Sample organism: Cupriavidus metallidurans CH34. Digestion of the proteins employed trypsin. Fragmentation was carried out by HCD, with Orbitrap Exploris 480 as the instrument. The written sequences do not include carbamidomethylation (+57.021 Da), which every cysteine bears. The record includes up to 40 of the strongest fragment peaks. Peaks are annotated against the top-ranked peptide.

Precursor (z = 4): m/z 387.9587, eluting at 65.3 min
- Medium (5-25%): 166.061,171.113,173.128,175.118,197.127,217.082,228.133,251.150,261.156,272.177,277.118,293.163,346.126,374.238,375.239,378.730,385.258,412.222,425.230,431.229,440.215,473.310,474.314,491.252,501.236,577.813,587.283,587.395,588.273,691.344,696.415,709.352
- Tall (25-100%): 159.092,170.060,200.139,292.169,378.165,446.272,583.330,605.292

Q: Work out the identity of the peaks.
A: 446.272: y4, 292.169: y5^2, 583.330: y5, 175.118: y1, 375.239: y3, 431.229: y11^3, 577.813: y10^2, 696.415: y6, 346.126: internal TDE

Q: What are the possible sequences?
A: GSLHTDELLHAVTR [99%]

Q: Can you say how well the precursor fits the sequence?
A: The calculated m/z is 387.9587, so the error is +0.1 ppm.